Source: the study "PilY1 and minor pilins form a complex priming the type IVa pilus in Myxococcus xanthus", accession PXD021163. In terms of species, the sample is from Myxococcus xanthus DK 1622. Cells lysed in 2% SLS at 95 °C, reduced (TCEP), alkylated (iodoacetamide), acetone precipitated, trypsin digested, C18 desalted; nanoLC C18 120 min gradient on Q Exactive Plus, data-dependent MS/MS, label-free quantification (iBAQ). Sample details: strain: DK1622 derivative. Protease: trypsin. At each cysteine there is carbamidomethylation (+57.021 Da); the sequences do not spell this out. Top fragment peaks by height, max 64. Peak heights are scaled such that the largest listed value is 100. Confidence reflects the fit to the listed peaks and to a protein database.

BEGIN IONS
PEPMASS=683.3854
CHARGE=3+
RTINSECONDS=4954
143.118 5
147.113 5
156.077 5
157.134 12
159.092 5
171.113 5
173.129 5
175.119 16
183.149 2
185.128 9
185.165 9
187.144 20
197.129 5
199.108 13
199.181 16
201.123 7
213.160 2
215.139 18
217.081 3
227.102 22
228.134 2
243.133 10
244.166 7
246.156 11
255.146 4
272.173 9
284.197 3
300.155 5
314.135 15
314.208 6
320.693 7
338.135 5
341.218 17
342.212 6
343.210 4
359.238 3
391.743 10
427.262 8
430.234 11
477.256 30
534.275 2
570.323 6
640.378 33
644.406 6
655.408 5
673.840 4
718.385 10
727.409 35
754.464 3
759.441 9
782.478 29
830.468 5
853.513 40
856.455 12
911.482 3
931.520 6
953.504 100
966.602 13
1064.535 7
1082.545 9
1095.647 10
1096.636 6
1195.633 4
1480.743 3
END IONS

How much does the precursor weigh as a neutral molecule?
A neutral mass of 2047.134 Da follows from (m/z − 1.00728) × 3.

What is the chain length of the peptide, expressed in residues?
20 amino acid residues.

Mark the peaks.
int(VA-CO): 143.118
int(AL-CO): 157.134
int(VA): 171.113
int(LS-CO): 173.129
y1: 175.119
int(AL): 185.128
int(LV-CO): 185.165
int(EP-CO): 199.108
int(LS): 201.123
int(LV): 213.160
int(LE-CO): 215.139
int(ES): 217.081
int(EP): 227.102
int(LE): 243.133
y2-NH3: 255.146
y2: 272.173
int(ALV): 284.197
int(ALD): 300.155
int(PES): 314.135
y6 2+: 320.693
b7 2+: 342.212
y3: 343.210
b8 2+: 391.743
b9 2+: 427.262
y9 2+: 477.256
b6: 570.323
y6: 640.378
y7: 727.409
b8: 782.478
b9: 853.513
y8: 856.455
y9: 953.504
b10: 966.602
y10-H2O: 1064.535
y10: 1082.545
b11: 1095.647
y11: 1195.633

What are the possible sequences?
KAALDALVALEPESPLSAPR
Assignment confidence: high, 99%